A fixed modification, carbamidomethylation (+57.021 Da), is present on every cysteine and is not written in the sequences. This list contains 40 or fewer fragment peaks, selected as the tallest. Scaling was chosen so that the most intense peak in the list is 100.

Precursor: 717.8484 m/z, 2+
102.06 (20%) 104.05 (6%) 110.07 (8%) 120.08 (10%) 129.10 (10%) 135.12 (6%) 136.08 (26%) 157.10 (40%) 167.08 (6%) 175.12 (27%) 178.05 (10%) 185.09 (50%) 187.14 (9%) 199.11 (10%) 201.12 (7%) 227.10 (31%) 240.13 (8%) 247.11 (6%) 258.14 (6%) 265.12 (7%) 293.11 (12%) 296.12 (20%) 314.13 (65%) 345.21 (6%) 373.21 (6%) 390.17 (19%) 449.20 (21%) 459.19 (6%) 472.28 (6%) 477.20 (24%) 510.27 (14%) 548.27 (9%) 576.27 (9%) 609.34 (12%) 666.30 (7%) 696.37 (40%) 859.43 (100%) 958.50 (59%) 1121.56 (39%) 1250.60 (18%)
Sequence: SPEYVYSVSTFR
Confidence: 0.99
Chemical formula: C66H95N15O21 | Calculated monoisotopic mass: 1433.6827 Da | Error: -0.3 ppm | Explained intensity: 87% | Cleavages seen: 8 of 11 | Protein: Collagen alpha-3(VI) chain (Col6a3, E9PWQ3) | Taxon: Mus musculus | Measured neutral mass: 1433.682 Da | Peptide ends: one end was not made by the enzyme
Peak labels: 102.06 is immonium E, 120.08 is immonium F, 136.08 is immonium Y, 157.10 is a2, 167.08 is b2-H2O, 175.12 is y1, 185.09 is b2, 199.11 is int PE-CO, 227.10 is int PE, 265.12 is int EY-CO, 293.11 is int EY, 296.12 is b3-H2O, 314.13 is b3, 390.17 is int PEY, 449.20 is a4, 459.19 is b4-H2O, 477.20 is b4, 510.27 is y4, 548.27 is a5, 576.27 is b5, 609.34 is y5, 696.37 is y6, 859.43 is y7, 958.50 is y8, 1121.56 is y9, 1250.60 is y10

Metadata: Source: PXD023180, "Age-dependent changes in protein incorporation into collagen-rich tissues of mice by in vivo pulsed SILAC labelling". The analysed material came from Mus musculus. Sample conditions: treatment: pulsed SILAC heavy lysine diet. Enzymatic digestion was performed using trypsin. Fragmentation method: HCD.